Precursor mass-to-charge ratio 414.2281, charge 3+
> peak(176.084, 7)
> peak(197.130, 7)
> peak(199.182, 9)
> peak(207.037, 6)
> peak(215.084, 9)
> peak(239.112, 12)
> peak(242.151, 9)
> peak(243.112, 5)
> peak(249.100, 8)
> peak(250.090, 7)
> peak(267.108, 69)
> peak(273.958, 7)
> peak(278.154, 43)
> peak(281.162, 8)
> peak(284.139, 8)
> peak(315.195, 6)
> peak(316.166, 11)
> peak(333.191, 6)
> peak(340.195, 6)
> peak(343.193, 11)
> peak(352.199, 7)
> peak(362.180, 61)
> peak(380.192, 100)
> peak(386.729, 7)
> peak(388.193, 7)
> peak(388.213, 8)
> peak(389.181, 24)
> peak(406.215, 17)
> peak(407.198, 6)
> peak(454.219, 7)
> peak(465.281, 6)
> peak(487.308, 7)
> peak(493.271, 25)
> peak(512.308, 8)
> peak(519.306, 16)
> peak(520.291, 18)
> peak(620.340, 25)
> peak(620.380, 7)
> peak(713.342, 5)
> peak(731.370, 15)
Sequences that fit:
#1 HEIIQTLQMK: near certain, 99%
Modified residues: none
Formula: C54H93N15O16S
Calculated mass: 1239.6645 Da
Error: -1.7 ppm
Matched intensity: 69%
Cleavages seen: 7 of 9
Protein match: Methanethiol oxidase (Selenbp1, Q8VIF7)
Protein's organism: Rattus norvegicus
Measured neutral mass: 1239.662 Da
Order not shown by the fragments: H1-E2, M9-K10
Assignments: 278.154 y2; 406.215 y3; 519.306 y4; 620.340 y5; 267.108 b2; 380.192 b3; 493.271 b4; 389.181 y3-NH3; 731.370 y6-NH3; 249.100 b2-H2O; 362.180 b3-H2O; 239.112 a2; 352.199 a3; 465.281 a4; 242.151 int(IQ)

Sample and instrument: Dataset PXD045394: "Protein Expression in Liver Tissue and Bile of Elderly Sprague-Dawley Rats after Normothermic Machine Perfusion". The sample is from Rattus norvegicus. Experimental condition: strain: Sprague-Dawley; material: liver tissue. The enzyme used for digestion was trypsin. Note that the instrument was impact II.